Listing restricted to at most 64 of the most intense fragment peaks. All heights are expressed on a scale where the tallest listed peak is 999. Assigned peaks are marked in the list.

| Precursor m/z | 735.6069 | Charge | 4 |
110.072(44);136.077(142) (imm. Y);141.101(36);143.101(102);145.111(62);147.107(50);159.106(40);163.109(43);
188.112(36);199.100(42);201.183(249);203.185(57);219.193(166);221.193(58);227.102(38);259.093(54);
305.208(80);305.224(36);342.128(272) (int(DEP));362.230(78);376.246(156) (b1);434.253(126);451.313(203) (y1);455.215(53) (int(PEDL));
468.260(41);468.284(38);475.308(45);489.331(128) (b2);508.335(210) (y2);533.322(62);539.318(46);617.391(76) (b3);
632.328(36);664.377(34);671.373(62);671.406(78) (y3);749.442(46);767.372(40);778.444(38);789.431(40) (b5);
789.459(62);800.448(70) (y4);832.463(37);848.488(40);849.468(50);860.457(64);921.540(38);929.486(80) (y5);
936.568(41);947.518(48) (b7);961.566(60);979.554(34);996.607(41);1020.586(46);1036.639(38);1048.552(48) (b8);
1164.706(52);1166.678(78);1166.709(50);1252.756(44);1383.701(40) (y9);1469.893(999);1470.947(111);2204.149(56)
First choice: [+304.2054]-AIQGDASTYTDEPEDLEEYGK[+304.2054]
Match confidence: 0.99
Other contenders: none
Calculated monoisotopic mass: 2938.4181 Da
Explained intensity: 30%
Cleavages seen: 12 of 20
Observed mass: 2938.398 Da
Order taken from the database: G4-D5, A6-S7, Y9-E12, P13-L16

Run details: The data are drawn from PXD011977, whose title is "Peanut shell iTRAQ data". Sample origin: Arachis hypogaea. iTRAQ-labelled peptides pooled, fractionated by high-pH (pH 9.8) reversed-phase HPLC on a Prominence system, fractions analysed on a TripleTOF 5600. Digestion protease: trypsin. The measurements were made on TripleTOF 5600.